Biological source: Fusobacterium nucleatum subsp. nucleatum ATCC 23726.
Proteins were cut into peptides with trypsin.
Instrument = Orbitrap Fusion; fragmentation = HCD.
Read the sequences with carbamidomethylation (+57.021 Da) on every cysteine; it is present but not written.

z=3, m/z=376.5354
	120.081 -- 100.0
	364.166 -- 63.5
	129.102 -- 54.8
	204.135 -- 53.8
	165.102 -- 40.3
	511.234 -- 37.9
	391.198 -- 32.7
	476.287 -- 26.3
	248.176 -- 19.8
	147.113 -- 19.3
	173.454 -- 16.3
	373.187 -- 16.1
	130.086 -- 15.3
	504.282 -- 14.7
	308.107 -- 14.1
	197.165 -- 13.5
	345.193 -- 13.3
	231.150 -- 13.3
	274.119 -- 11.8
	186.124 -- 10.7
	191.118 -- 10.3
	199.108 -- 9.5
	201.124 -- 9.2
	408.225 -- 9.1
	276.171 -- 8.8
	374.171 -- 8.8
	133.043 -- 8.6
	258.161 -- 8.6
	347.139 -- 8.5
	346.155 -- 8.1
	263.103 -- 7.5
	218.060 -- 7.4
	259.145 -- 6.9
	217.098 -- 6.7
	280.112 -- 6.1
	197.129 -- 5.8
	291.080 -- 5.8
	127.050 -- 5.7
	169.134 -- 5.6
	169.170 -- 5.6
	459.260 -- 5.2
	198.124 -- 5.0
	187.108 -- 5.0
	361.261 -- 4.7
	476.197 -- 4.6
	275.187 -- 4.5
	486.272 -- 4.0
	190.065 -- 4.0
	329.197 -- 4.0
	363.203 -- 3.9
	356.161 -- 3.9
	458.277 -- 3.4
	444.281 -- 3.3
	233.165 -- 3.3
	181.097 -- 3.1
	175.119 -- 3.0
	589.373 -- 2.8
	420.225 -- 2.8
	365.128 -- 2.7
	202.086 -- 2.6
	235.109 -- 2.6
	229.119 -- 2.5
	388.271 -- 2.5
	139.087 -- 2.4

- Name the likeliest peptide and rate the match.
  {"KFDIIFCGK": "99%"}

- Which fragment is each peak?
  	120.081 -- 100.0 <F immonium>
	364.166 -- 63.5 <y3>
	129.102 -- 54.8 <y1-18>
	204.135 -- 53.8 <y2>
	165.102 -- 40.3 <unassigned>
	511.234 -- 37.9 <y4>
	391.198 -- 32.7 <b3>
	476.287 -- 26.3 <a4>
	248.176 -- 19.8 <a2>
	147.113 -- 19.3 <y1>
	173.454 -- 16.3 <unassigned>
	373.187 -- 16.1 <b3-18>
	130.086 -- 15.3 <y1-17>
	504.282 -- 14.7 <b4>
	308.107 -- 14.1 <FC internal>
	197.165 -- 13.5 <unassigned>
	345.193 -- 13.3 <unassigned>
	231.150 -- 13.3 <unassigned>
	274.119 -- 11.8 <unassigned>
	186.124 -- 10.7 <y2-18>
	191.118 -- 10.3 <unassigned>
	199.108 -- 9.5 <unassigned>
	201.124 -- 9.2 <DI-28 internal>
	408.225 -- 9.1 <unassigned>
	276.171 -- 8.8 <b2>
	374.171 -- 8.8 <b3-17>
	133.043 -- 8.6 <C(cam) immonium>
	258.161 -- 8.6 <b2-18>
	347.139 -- 8.5 <y3-17>
	346.155 -- 8.1 <y3-18>
	263.103 -- 7.5 <FD internal>
	218.060 -- 7.4 <CG internal>
	259.145 -- 6.9 <b2-17>
	217.098 -- 6.7 <unassigned>
	280.112 -- 6.1 <FC-28 internal>
	197.129 -- 5.8 <unassigned>
	291.080 -- 5.8 <unassigned>
	127.050 -- 5.7 <unassigned>
	169.134 -- 5.6 <unassigned>
	169.170 -- 5.6 <unassigned>
	459.260 -- 5.2 <unassigned>
	198.124 -- 5.0 <unassigned>
	187.108 -- 5.0 <y2-17>
	361.261 -- 4.7 <unassigned>
	476.197 -- 4.6 <unassigned>
	275.187 -- 4.5 <unassigned>
	486.272 -- 4.0 <b4-18>
	190.065 -- 4.0 <CG-28 internal>
	329.197 -- 4.0 <unassigned>
	363.203 -- 3.9 <a3>
	356.161 -- 3.9 <unassigned>
	458.277 -- 3.4 <unassigned>
	444.281 -- 3.3 <unassigned>
	233.165 -- 3.3 <unassigned>
	181.097 -- 3.1 <unassigned>
	175.119 -- 3.0 <unassigned>
	589.373 -- 2.8 <unassigned>
	420.225 -- 2.8 <unassigned>
	365.128 -- 2.7 <FCG internal>
	202.086 -- 2.6 <unassigned>
	235.109 -- 2.6 <FD-28 internal>
	229.119 -- 2.5 <DI internal>
	388.271 -- 2.5 <unassigned>
	139.087 -- 2.4 <unassigned>

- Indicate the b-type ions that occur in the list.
  b2, b3 and b4.

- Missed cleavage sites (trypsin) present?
  Yes, 1: after K1.

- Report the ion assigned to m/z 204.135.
  The peak at m/z 204.135 is y2: the last 2 residues (GK), charge 1+.

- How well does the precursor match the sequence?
  Error -0.1 ppm vs. calculated m/z 376.5354.